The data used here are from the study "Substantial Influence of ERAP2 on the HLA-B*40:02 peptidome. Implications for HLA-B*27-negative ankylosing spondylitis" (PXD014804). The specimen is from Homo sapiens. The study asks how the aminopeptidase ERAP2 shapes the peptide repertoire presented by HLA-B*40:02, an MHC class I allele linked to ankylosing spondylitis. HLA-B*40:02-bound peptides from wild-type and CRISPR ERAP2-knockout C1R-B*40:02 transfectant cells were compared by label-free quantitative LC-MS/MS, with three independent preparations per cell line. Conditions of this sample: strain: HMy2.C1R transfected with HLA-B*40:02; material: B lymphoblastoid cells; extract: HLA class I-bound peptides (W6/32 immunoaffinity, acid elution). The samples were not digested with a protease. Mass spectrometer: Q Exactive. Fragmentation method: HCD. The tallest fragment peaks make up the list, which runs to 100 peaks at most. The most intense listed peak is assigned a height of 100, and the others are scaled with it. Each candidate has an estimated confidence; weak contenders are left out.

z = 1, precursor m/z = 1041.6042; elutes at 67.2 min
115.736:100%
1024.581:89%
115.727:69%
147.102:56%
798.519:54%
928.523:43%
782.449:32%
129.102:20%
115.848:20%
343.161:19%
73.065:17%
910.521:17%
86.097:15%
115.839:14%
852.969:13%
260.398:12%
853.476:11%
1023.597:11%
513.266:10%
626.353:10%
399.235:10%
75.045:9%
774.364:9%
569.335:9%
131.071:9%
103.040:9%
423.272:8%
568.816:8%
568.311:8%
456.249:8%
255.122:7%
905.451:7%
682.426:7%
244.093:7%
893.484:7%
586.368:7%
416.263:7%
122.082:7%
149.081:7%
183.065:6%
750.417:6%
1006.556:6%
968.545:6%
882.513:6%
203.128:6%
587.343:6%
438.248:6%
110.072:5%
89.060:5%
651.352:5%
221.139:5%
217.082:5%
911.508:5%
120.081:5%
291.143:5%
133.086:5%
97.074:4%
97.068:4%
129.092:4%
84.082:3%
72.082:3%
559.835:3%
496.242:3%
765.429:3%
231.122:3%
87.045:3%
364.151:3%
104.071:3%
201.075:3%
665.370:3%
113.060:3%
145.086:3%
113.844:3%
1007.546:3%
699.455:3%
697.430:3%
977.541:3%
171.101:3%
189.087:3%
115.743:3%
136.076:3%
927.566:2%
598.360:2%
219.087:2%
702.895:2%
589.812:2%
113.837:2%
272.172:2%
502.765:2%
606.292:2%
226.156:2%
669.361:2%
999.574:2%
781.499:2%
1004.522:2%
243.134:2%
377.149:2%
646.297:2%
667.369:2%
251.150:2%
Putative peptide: NEVIGIRQL
Match confidence: almost certain
Molecular formula: C45H80N14O14
Share of listed intensity explained: 34%
Cleavages seen: 8 of 8
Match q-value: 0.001
Fragment annotation:
ion	m/z
immonium V	72.082
immonium L/I	86.097
b2	244.093
b3	343.161
y3	416.263
b4	456.249
b5-NH3	496.242
b5	513.266
y5-NH3	569.335
y5	586.368
a6	598.360
b6	626.353
y6-NH3	682.426
y6	699.455
b7-NH3	765.429
y7-NH3	781.499
b7	782.449
y7	798.519
a8	882.513
b8-NH3	893.484
b8	910.521
y8	927.566
prec-H2O	1023.597
prec-NH3	1024.581